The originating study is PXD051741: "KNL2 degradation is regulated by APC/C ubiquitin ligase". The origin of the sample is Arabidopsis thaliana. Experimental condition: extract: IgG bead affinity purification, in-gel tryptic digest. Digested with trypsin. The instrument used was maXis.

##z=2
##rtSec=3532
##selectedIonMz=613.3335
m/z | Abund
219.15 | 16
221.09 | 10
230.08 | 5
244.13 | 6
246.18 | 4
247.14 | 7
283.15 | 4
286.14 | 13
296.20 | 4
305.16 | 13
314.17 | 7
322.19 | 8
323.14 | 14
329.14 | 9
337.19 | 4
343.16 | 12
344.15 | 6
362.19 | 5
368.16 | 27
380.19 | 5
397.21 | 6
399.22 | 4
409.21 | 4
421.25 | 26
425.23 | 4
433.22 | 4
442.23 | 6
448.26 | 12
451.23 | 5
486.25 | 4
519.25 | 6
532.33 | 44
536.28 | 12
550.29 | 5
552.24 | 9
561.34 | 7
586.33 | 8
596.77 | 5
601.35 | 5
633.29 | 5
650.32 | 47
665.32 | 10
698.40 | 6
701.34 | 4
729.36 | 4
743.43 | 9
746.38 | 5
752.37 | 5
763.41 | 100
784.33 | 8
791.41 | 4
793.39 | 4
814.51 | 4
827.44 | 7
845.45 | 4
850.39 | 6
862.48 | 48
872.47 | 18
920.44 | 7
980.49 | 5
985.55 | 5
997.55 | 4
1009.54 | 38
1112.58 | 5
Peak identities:
y2 +VK 246.18
y4 +AM 448.26
y5 +I 561.34
y6 +H 698.40
y7 +E 827.44
y9 +GI 997.55
y10 +D 1112.58
b3 +LDG 286.14
b4 +I 399.22
b6 +EH 665.32
b8^2 +IA 425.23
b9 +M 980.49
Top hit: LDGIEHIAMVK, 90%
Modified residues: none
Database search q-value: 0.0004
Measured neutral mass: 1224.652 Da
Residues whose order the peaks leave open: V10-K11